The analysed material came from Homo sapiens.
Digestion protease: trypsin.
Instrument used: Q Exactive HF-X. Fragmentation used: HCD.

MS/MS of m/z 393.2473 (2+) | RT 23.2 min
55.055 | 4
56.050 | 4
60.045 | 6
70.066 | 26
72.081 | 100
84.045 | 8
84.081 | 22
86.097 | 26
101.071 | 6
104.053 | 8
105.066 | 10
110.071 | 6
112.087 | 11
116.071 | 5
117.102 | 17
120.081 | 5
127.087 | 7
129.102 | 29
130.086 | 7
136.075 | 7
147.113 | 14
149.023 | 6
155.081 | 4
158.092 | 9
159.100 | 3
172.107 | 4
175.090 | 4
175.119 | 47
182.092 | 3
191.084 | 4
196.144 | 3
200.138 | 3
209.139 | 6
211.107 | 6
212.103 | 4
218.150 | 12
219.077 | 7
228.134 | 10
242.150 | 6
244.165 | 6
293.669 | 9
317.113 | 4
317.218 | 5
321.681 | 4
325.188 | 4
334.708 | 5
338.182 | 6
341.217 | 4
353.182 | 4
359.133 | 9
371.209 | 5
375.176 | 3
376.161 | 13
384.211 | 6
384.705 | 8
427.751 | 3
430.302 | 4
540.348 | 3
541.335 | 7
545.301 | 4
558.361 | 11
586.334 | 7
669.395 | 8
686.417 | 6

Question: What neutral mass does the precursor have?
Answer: 784.480 Da; that is (m/z − 1.00728) times 2.

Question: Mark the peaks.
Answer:
- 147.113: y_1+
- 218.150: y_2+
- 317.218: y_3+
- 430.302: y_4+
- 558.361: y_5+
- 686.417: y_6+
- 228.134: b_2+
- 129.102: y_1-H2O+
- 130.086: y_1-NH3+
- 541.335: y_5-NH3+
- 669.395: y_6-NH3+
- 211.107: b_2-NH3+
- 338.182: b_3-H2O+
- 200.138: a_2+
- 341.217: int QLV
- 72.081: V immonium
- 84.045: Q-NH3 immonium
- 84.081: K-NH3 immonium
- 86.097: L/I immonium
- 101.071: Q immonium

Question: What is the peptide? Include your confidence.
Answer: VQQLVAK (firm)